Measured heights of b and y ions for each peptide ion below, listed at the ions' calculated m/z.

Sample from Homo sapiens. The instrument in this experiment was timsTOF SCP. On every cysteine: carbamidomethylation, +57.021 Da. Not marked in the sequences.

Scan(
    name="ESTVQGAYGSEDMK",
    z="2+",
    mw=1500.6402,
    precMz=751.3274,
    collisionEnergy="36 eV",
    MZ=[957.398,318.130,829.340,1085.457,1285.573,1184.525,609.255,545.257,393.180,893.400,673.315,900.377,522.223,666.276,217.082,278.153,417.198,836.378],
    relInt=[1000,971,913,792,699,613,595,572,549,486,480,480,474,451,434,434,422,330],
    assignment=["y9","b3","y7","y10","y12","y11","y5","b5","y3","b9","b7","y8","y4","y6","b2","y2","b4","b8"]
)

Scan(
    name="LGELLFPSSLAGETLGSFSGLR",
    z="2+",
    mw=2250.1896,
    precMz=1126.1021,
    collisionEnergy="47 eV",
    MZ=[432.257,413.239,673.392,1394.727,1128.630,526.324],
    relInt=[1000,960,855,684,592,526],
    assignment=["y4","b4","b6","y14","b11","b5"]
)

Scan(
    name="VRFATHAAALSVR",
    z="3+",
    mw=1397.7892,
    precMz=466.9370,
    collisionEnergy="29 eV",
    MZ=[687.415,392.217,256.177,344.211,361.219,616.378,575.330,545.341,427.735,463.254,356.698,563.312,474.303,1125.616,783.426,474.282,712.389,854.463,403.245],
    relInt=[1000,679,623,582,502,498,465,460,456,423,419,377,372,372,367,316,237,228,112],
    assignment=["y7","b7^2","b2","y7^2","y3","y6","b5","y5","b8^2","b9^2","b6^2","b11^2","y4","b11","b7","b4","b6","b8","b3"]
)

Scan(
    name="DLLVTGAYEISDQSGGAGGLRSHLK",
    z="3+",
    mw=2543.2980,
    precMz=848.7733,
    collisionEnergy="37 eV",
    MZ=[342.202,542.318,1052.525,441.271,735.376,1102.059,962.483,937.971,973.490,856.440,229.118,791.918,1158.601,691.860,833.440,397.256,599.340,670.377,1002.001],
    relInt=[1000,943,797,771,708,620,615,604,557,542,531,458,432,391,286,281,245,203,115],
    assignment=["b3","b5","y21^2","b4","y15^2","y22^2","b9","y18^2","y19^2","y17^2","b2","y16^2","y23^2","y14^2","b8","y3","b6","b7","y20^2"]
)

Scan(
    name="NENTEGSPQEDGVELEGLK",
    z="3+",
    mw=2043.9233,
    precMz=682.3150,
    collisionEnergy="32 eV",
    MZ=[965.947,657.333,959.504,446.261,317.218,1088.547,688.388,787.456,588.226,732.279,844.477,559.345],
    relInt=[1000,924,813,712,652,593,500,356,297,246,246,102],
    assignment=["y18^2","y12^2","y9","y4","y3","y10","y6","y7","b5","b7","y8","y5"]
)

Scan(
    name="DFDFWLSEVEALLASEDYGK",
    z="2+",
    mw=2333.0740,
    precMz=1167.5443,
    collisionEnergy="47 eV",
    MZ=[611.267,698.299,711.277,1040.436,882.420,769.336],
    relInt=[1000,1000,740,586,529,510],
    assignment=["y5","y6","b5","b8","y8","y7"]
)

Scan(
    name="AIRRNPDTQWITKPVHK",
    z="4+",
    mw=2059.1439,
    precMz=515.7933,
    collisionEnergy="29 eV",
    MZ=[412.230,526.783,480.293,462.754,676.365,284.172,790.936,608.388,355.221,619.823,676.870,726.889,822.520,709.436],
    relInt=[1000,912,784,754,749,713,702,690,643,608,556,526,392,374],
    assignment=["b7^2","b9^2","y4","b8^2","b11^2","y2","b13^2","y5","y6^2","b10^2","y11^2","b12^2","y7","y6"]
)

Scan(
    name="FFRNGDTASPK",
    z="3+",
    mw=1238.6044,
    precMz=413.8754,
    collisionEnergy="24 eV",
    MZ=[546.775,473.241,369.172,402.235,419.696,618.309,331.198,451.245,244.166,737.337,838.384,675.331,909.421],
    relInt=[1000,961,449,431,420,406,378,360,336,325,251,247,247],
    assignment=["y10^2","y9^2","b6^2","y4","b7^2","y6","y3","b3","y2","b6","b7","y7","b8"]
)

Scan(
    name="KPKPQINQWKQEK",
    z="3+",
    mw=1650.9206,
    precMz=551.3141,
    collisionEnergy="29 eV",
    MZ=[762.420,403.748,467.777,649.846,537.291,753.415,692.445,960.490,226.155,1073.574,480.749,718.388,276.155,713.894,1298.685,354.250,934.547,404.214,532.309,806.488,1120.626,688.893,846.447,579.361],
    relInt=[1000,770,706,662,657,588,544,534,524,524,500,485,417,412,392,382,338,319,299,265,225,127,123,118],
    assignment=["y12^2","b7^2","b8^2","y10^2","y8^2","b12^2","b6","y7","b2","y8","y7^2","y5","y2","y11^2","y10","b3","b8","y3","y4","b7","b9","b11^2","y6","b5"]
)